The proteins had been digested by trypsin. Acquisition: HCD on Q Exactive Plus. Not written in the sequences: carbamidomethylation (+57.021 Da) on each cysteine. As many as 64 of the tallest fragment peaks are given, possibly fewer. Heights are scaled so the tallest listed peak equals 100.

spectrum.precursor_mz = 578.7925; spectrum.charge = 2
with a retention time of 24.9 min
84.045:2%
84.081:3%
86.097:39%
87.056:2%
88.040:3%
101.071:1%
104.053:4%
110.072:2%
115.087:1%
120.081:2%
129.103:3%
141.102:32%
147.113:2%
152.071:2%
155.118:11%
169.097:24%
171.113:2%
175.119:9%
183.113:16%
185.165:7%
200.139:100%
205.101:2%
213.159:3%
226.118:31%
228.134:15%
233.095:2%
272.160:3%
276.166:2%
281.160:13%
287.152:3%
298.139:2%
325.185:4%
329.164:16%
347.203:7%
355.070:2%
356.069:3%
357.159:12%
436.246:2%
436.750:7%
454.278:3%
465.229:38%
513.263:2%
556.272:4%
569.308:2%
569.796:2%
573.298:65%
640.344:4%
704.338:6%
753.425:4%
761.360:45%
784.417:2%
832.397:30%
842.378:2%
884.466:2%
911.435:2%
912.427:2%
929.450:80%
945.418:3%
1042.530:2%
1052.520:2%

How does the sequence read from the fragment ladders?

Given a precursor m/z of 578.7925 and a charge of 2+, the neutral mass equals 1155.570 Da.

We read the y series from the C-terminus, starting from water plus a proton (19.018):
y1 175.119: +156.101 = R
y2 276.166: +101.047 = T
y3 347.203: +71.037 = A
y5 573.298: +226.095 = tentatively E + P, order unknown
y6 704.338: +131.040 = M
y7 761.360: +57.022 = G
y8 832.397: +71.037 = A
y9 929.450: +97.053 = P
y10 1042.530: +113.080 = L/I
From the last y ion to the intact peptide (MH+): 114.05 = N

b-ion ladder, read starting at the N-terminus, from a single proton (1.007):
b2 228.134: +227.127 = tentatively A + R, or L/I + N, or Q + V, order unknown
b3 325.185: +97.051 = P

So far the sequence reads NLPAGM[226.095]ATR, with masses in place of the unread parts. Each L may be isoleucine.

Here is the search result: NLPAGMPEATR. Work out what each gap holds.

226.095: PE, 226.095 by calculation
The peptide's calculated mass is 1155.571 Da.

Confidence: very high, 99%
Peak annotations:
ion	m/z
a2	200.139
y9	929.450
y5	573.298
y7	761.360
imm(L/I)	86.097
y9²⁺	465.229
int(PA-CO)	141.102
int(PAG)	226.118
y8	832.397
int(PA)	169.097
b2	228.134
int(PAGM)	357.159
y1	175.119
y3	347.203
y6	704.338
y5-NH3	556.272
imm(M)	104.053
b3	325.185
y5²⁺	287.152
y9-NH3	912.427
imm(E-H2O)	84.045
int(PEA)	298.139
y10	1042.530
y2	276.166
a1	87.056
y9-H2O	911.435